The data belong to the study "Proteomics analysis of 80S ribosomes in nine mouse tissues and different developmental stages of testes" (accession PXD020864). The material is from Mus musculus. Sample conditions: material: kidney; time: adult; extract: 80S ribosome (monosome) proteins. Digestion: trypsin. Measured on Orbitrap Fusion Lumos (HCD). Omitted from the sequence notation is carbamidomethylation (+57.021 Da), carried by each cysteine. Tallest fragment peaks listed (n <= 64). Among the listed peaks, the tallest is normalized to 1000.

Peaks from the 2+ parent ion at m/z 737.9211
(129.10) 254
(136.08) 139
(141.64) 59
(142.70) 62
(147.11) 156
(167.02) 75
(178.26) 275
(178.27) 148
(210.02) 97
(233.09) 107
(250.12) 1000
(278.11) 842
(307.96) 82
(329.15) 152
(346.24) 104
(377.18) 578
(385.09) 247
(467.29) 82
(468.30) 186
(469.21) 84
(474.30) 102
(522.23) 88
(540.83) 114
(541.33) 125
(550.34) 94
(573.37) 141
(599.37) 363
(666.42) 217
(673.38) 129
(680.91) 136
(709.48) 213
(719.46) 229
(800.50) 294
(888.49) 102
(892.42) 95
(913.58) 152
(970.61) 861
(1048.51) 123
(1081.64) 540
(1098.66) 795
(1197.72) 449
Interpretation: NYVQGINLVQAKK
Confidence in the match: 0.99
Modified residues: none; Formula: C66H111N19O19; Precursor mass error: -1.8 ppm; Bond coverage: 9 of 12; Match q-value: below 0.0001; Source protein: Large ribosomal subunit protein bL12m (Mrpl12, Q9DB15); Protein positions: 154-166; Taxon: Mus musculus; Residues the ladder does not order: N1-Y2, N7-L8, A11-K12
Assigned peaks:
m/z 129.10: y(1)-H2O
m/z 136.08: Imm-Y
m/z 147.11: y(1)
m/z 250.12: a(2)
m/z 278.11: b(2)
m/z 346.24: y(3)
m/z 377.18: b(3)
m/z 474.30: y(4)
m/z 541.33: y(10)-NH3^2+
m/z 573.37: y(5)
m/z 599.37: y(11)^2+
m/z 800.50: y(7)
m/z 913.58: y(8)
m/z 970.61: y(9)
m/z 1081.64: y(10)-NH3
m/z 1098.66: y(10)
m/z 1197.72: y(11)